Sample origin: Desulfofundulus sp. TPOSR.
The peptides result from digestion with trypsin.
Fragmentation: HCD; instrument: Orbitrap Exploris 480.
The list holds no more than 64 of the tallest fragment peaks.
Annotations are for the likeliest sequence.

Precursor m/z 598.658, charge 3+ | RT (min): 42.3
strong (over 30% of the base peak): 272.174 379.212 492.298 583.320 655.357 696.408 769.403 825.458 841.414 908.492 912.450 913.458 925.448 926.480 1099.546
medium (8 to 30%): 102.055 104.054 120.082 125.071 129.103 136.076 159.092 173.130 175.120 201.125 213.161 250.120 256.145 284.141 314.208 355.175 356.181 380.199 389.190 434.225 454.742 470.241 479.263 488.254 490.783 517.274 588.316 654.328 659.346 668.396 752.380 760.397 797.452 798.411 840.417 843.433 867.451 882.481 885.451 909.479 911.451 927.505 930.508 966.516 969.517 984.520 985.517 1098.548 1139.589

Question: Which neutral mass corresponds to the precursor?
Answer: Using (m/z − 1.00728) × 3, the mass is 1792.952 Da.

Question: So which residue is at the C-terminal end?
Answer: R, that is, arginine.

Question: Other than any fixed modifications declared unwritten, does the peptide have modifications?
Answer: No modifications to list.

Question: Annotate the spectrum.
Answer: 175.120 -> y1 | 379.212 -> y3 | 492.298 -> y4 | 655.357 -> y5 | 769.403 -> y6 | 969.517 -> y8 | 1098.548 -> y9 | 470.241 -> b4 | 583.320 -> b5 | 696.408 -> b6 | 825.458 -> b7 | 926.480 -> b8 | 1139.589 -> b10 | 752.380 -> y6-NH3 | 908.492 -> b8-H2O | 909.479 -> b8-NH3 | 454.742 -> b8-H2O^2 | 797.452 -> a7 | 173.130 -> internal TV-CO | 201.125 -> internal TV | 102.055 -> Imm-E | 120.082 -> Imm-F | 136.076 -> Imm-Y

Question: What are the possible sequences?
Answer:
1. SRPEILETVNYLFGR: 99%